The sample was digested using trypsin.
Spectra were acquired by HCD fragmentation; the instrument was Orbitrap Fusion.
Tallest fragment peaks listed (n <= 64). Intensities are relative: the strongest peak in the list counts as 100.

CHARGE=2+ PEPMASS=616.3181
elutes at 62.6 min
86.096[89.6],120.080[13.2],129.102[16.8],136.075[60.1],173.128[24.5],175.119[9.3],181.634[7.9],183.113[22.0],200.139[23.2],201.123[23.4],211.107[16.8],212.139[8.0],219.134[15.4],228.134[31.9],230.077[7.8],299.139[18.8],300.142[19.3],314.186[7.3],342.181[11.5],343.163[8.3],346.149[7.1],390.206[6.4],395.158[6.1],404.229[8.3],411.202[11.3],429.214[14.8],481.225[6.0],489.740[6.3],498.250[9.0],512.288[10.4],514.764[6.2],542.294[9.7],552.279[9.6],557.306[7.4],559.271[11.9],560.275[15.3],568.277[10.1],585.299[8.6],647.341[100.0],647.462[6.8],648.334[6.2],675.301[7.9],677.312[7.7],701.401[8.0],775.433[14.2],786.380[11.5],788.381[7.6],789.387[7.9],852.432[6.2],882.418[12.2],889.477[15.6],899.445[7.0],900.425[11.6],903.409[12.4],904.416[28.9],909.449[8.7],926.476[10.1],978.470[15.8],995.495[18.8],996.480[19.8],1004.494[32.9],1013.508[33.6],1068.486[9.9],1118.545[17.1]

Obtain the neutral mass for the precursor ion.
Result 1230.622 Da; calc: (m/z − 1.00728) × 2.

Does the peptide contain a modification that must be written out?
No modifications to list.

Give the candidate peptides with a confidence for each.
LNDNKPPFSIS (prob. 0.99)

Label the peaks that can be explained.
| m/z | ion |
|---|---|
| 86.10 | imm L/I |
| 120.08 | imm F |
| 200.14 | a2 |
| 201.12 | y2-H2O |
| 211.11 | b2-NH3 |
| 219.13 | y2 |
| 228.13 | b2 |
| 230.08 | int. ND |
| 342.18 | int. PPF |
| 343.16 | b3 |
| 390.21 | b7²⁺ |
| 429.21 | int. PPFS |
| 498.25 | b9-H2O²⁺ |
| 542.29 | int. PPFSI |
| 557.31 | a5 |
| 568.28 | b5-NH3 |
| 585.30 | b5 |
| 647.34 | y6 |
| 775.43 | y7 |
| 889.48 | y8 |
| 909.45 | b8-NH3 |
| 926.48 | b8 |
| 995.50 | b9-H2O |
| 996.48 | b9-NH3 |
| 1004.49 | y9 |
| 1013.51 | b9 |
| 1118.55 | y10 |

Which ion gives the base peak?
For m/z 647.341, the assignment is y6: the last 6 residues (PPFSIS), charge 1+.

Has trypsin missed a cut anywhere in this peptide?
Missed sites: 0.

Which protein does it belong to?
Hydroxymethylglutaryl-CoA synthase (HMGS, P54873), residues 370 to 380 (other genes whose proteins hold it: 1).

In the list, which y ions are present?
y2, y6, y7, y8, y9 and y10.